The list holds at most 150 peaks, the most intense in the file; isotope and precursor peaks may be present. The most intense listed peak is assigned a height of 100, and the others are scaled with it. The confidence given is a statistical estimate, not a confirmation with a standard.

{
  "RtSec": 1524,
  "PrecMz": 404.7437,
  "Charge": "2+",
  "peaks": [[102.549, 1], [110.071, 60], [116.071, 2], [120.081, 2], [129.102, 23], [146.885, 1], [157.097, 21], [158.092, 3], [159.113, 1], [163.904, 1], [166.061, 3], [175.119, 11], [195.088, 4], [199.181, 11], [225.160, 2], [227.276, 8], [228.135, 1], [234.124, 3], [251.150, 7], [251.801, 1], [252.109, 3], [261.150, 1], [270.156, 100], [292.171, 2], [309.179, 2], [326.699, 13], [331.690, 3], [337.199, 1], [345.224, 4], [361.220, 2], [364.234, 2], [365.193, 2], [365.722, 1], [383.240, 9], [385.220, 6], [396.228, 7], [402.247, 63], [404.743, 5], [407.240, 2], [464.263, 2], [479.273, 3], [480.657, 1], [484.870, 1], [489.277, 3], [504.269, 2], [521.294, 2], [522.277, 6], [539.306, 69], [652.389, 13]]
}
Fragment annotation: H immonium at 110.071; a1 at 129.102; b1 at 157.097; y1-NH3 at 158.092; y1 at 175.119; internal HG at 195.088; internal GGL at 228.135; internal IH at 251.150; internal HGG at 252.109; y5 2+ at 270.156; y6 2+ at 326.699; y3 at 345.224; internal IHGG at 365.193; y4-NH3 at 385.220; prec-NH3 2+ at 396.228; y4 at 402.247; prec 2+ at 404.743; b3 at 407.240; b4 at 464.263; y5-NH3 at 522.277; y5 at 539.306; y6 at 652.389
Candidates, best first: {"(carb)-LIHGGLR": "85%"}
Chemical formula: C35H61N13O9 | Calculated monoisotopic mass: 807.4715 Da | Share of listed intensity explained: 85% | Bond coverage: 5 of 6 | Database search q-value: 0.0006 | Order not shown by the fragments: G5-L6

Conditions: The protease used was trypsin. Fragmentation technique: HCD.